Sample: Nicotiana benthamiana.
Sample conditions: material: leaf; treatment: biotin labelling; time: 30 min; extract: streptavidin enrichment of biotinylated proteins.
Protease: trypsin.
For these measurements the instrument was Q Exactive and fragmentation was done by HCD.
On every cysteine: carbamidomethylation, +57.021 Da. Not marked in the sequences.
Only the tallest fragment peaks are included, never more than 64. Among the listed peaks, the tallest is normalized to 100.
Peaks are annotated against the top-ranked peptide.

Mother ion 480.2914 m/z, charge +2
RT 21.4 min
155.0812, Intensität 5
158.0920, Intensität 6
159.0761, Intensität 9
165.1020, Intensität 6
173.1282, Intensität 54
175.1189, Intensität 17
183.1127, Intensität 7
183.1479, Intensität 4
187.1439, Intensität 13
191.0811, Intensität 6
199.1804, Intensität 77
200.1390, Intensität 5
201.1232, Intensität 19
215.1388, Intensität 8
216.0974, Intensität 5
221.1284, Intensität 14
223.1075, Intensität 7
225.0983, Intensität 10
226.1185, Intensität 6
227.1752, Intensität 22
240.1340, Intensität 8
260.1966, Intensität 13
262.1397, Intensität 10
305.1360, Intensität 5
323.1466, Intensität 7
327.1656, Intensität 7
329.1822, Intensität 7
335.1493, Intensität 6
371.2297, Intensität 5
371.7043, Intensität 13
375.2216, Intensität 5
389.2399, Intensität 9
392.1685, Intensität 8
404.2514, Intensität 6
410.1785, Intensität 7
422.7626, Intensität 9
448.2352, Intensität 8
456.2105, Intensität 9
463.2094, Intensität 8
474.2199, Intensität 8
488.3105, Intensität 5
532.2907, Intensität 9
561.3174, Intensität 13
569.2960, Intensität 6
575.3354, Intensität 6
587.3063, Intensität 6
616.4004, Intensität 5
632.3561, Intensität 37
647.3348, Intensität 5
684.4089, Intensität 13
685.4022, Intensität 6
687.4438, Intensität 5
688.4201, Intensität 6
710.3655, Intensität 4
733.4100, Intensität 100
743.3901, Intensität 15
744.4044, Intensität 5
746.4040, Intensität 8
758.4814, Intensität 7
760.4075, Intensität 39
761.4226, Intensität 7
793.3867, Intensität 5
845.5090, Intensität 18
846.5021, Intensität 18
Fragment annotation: a2+ 199.1804, b2+ 227.1752, y2+ 260.1966, y3-H2O+ 371.2297, y3+ 389.2399, y4+ 488.3105, y5+ 575.3354, y6+ 632.3561, y7+ 733.4100, y8+ 846.5021
Leading candidate: LITGSVELK
Probability: 0.99
Close rivals: none
Chemical formula: C43H78N10O14
Error: -1.7 ppm
Explained intensity: 36%
Observed mass: 958.568 Da